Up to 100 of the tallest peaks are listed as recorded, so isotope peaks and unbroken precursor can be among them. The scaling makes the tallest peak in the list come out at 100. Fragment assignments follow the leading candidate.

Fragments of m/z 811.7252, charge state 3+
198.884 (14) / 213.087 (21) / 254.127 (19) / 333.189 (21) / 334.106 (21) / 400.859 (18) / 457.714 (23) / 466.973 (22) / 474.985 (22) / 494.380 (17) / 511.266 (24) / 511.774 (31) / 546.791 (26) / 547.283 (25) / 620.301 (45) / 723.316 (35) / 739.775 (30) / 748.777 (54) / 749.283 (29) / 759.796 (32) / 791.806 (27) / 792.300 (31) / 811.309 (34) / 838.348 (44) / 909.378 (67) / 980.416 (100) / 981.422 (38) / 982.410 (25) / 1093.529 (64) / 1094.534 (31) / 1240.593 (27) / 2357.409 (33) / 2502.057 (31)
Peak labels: y7 = 723.316 | y8 +D = 838.348 | y9 +A = 909.378 | y10 +A = 980.416 | b10^2 = 511.266 | b11^2 +A = 546.791 | b12^2 +M[Oxidation] = 620.301 | DAM[Oxidation] internal = 334.106 | y10 13C = 981.422
Peptide call: LASHGLDLVDAM[Oxidation]VIAADSSASDEK selected as M+2 0.90
PTMs: oxidation on M12
Monoisotopic mass: 2430.1584 Da
Bond coverage: 7 of 23
Observed mass: 2432.154 Da (M+2 peak)
Stretches of unproven order: L1-D10, V13-I14, S18-K24

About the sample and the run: The digestion used trypsin. The peptide ions were fragmented by HCD; the mass spectrometer was Q Exactive.